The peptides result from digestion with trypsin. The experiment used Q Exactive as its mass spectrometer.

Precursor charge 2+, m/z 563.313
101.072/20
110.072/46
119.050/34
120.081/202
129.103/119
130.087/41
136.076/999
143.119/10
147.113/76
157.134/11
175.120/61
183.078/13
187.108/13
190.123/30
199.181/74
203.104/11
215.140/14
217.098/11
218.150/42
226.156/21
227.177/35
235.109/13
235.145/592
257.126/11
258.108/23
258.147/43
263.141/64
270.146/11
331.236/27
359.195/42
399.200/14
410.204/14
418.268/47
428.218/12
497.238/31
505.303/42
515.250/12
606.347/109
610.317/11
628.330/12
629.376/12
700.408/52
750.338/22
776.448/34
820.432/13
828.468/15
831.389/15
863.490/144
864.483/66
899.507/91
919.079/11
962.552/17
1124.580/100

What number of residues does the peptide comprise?
It has 11 residues.

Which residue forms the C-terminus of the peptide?
Lysine, K.

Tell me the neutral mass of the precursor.
The neutral mass is 1124.611 Da, from (m/z − 1.00728) × 2.

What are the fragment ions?
147.11 y1; 218.15 y2; 331.24 y3; 418.27 y4; 505.30 y5; 606.35 y6; 776.45 y8; 863.49 y9; 962.55 y10; 263.14 b2; 129.10 y1-18; 130.09 y1-17; 235.15 a2; 187.11 internal-VS; 215.14 internal-IT; 258.15 internal-SGI; 359.20 internal-SGIT; 136.08 Imm-Y

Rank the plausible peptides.
YVSGITSSLAK (99%)

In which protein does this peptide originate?
RNA-binding transcriptional accessory protein (FUT82_00330, A0A0B7GXM5, Treponema phagedenis), residues 509 to 519.

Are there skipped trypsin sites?
There are none.

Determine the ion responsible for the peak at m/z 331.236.
The annotation at m/z 331.236 is y3, which stands for the last 3 residues (LAK), charge 1+.